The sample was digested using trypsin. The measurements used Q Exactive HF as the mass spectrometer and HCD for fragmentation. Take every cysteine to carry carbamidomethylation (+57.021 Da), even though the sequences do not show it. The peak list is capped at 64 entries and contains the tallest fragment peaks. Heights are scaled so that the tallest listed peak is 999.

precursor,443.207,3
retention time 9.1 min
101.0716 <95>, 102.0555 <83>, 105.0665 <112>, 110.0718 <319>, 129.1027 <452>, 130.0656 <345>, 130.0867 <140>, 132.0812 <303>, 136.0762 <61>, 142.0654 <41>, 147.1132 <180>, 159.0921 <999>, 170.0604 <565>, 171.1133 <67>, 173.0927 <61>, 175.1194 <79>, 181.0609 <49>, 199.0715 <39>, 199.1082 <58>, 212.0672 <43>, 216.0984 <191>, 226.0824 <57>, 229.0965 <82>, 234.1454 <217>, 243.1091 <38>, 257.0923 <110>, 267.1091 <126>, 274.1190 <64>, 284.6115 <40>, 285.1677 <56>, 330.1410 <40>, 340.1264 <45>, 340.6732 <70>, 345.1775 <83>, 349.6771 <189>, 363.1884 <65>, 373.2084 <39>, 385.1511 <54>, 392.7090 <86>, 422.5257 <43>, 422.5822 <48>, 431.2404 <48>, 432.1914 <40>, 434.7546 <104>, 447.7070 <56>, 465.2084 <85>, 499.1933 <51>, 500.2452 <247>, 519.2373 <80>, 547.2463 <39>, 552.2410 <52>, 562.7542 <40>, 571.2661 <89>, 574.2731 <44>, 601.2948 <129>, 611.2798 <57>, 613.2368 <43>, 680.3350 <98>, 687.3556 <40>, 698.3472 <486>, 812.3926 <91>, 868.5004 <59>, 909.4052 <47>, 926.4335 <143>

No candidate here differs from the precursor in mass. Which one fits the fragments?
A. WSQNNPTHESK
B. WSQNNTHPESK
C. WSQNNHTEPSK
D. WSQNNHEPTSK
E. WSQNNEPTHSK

The answer is A, WSQNNPTHESK.

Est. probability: 99%
Assigned peaks:
imm. Q 101.0716
imm. E 102.0555
imm. H 110.0718
y1-H2O 129.1027
y1-NH3 130.0867
y1 147.1132
imm. W 159.0921
internal-PT-CO 171.1133
y3-H2O 2+ 173.0927
internal-PT 199.1082
internal-SQ 216.0984
y2 234.1454
internal-QN 243.1091
internal-HE 267.1091
b2 274.1190
internal-SQN 330.1410
y6-H2O 2+ 340.6732
y3-H2O 345.1775
y6 2+ 349.6771
y3 363.1884
b3-NH3 385.1511
internal-PTHE 465.2084
b4-NH3 499.1933
y4 500.2452
y9-NH3 2+ 519.2373
internal-PTHES 552.2410
y10-NH3 2+ 562.7542
y10 2+ 571.2661
y5 601.2948
b5-NH3 613.2368
y6-H2O 680.3350
y6 698.3472
y7 812.3926
y8-NH3 909.4052
y8 926.4335